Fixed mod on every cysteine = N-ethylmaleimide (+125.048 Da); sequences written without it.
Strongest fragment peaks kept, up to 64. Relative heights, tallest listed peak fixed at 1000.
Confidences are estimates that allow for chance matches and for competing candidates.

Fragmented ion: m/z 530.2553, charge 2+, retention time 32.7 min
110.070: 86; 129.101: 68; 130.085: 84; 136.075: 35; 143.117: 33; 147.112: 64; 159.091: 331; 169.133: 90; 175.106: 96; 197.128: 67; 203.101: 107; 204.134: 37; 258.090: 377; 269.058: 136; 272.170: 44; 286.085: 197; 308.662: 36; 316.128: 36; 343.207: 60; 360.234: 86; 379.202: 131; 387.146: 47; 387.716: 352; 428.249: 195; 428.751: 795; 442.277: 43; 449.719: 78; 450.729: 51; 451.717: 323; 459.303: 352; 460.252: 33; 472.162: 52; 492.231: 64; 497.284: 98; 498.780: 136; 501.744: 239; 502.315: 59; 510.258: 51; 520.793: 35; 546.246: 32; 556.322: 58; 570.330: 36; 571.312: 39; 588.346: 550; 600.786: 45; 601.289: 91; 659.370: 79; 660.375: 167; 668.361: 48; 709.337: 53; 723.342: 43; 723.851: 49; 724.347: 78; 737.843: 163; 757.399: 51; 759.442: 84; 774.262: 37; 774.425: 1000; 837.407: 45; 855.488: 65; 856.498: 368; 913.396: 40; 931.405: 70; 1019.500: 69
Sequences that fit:
1. GCWEVRGK [99%]
Molecular formula: C46H70N14O13S; Calculated monoisotopic mass: 1058.4967 Da; Intensity explained: 49%; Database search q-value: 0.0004; Neutral mass: 1058.496 Da
Assigned peaks:
129.101	y1-H2O+
130.085	y1-NH3+
147.112	y1+
159.091	Imm-W
204.134	y2+
258.090	a2+
286.085	b2+
316.128	internal WE
343.207	y3-NH3+
360.234	y3+
379.202	y6-NH3++
387.716	y6++
442.277	y4-NH3+
459.303	y4+
472.162	b3+
501.744	y7++
570.330	y5-H2O+
588.346	y5+
757.399	y6-NH3+
774.425	y6+
913.396	b7+

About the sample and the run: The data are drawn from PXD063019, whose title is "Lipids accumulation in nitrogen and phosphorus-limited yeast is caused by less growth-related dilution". The study covers Yarrowia lipolytica and Rhodotorula toruloides. Proteins were proteolysed with trypsin. These are HCD spectra.